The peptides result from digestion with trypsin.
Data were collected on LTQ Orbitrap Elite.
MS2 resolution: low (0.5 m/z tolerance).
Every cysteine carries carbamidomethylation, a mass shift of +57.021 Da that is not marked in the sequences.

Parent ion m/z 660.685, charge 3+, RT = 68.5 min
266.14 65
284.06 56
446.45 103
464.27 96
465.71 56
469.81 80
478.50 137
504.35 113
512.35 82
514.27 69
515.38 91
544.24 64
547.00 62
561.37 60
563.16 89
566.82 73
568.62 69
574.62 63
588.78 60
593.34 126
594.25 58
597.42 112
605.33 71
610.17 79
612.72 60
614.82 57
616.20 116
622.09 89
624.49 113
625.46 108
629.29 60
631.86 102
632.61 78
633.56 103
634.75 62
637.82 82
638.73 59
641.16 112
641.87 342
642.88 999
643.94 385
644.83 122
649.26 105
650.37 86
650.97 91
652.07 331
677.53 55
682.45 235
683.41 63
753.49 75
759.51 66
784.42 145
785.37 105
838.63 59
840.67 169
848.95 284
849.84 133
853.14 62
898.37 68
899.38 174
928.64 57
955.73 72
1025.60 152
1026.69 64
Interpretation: SPVETRWVGQSAGIFFAK (near certain, 99%)
Elemental formula: C92H138N24O25
Backbone bonds with an ion: 9 of 17
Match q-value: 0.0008
Measured neutral mass: 1979.033 Da
Order taken from the database: P2-V3, R6-W7, G9-S11, G13-I14, F15-K18
Identified fragments:
512.35 → y4
682.45 → y6
753.49 → y7
1025.60 → y10
563.16 → y11++
784.42 → y14++
848.95 → y15++
631.86 → y17+++
514.27 → b5
955.73 → b8
478.50 → b8++
504.35 → y10-H2O++
266.14 → b3-H2O
840.67 → y8 or y15-NH3++
683.41 → y6 isotope
1026.69 → y10 isotope